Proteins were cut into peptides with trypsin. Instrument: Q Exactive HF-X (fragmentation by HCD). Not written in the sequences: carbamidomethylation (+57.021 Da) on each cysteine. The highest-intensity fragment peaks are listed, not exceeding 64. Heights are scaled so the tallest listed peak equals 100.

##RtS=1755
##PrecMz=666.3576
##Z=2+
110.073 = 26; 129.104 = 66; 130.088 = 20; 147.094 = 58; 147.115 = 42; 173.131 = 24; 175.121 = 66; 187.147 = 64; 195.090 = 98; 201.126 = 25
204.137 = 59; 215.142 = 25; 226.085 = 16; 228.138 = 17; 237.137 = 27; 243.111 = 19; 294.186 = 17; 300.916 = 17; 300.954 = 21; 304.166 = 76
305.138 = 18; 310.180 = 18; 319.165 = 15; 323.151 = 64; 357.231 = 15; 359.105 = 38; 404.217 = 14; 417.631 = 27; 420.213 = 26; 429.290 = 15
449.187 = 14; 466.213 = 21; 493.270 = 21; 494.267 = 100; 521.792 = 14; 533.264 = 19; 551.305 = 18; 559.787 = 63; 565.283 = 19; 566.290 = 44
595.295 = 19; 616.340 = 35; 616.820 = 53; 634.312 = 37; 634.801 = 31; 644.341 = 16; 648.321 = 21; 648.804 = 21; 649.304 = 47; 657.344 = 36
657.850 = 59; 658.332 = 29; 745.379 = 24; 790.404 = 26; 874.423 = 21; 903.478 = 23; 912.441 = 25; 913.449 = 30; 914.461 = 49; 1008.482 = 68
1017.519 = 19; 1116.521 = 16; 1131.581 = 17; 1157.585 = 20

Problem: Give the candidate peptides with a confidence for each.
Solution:
1. VTNNLEKEAEGK [fairly high, 90%]

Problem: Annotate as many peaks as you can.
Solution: y1-H2O = 129.104; y1-NH3 = 130.088; y1 = 147.115; a2 = 173.131; b2 = 201.126; y2 = 204.137; y4 = 404.217; y5 = 533.264; y10(2+) = 566.290; y11(2+) = 616.820; y6-NH3 = 644.341; precursor-H2O(2+) = 657.344; precursor-NH3(2+) = 657.850; y7 = 790.404; y8 = 903.478; y9 = 1017.519; y10 = 1131.581

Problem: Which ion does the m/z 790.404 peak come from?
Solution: Identity of m/z 790.404: y7 - the last 7 residues (EKEAEGK), charge 1+.

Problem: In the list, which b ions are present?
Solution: b2.

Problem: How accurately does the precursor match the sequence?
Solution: Calculation gives m/z 666.3437, hence an error of +20.9 ppm.

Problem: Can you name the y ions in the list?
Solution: y1, y2, y4, y5, y7, y8, y9, y10 and y11.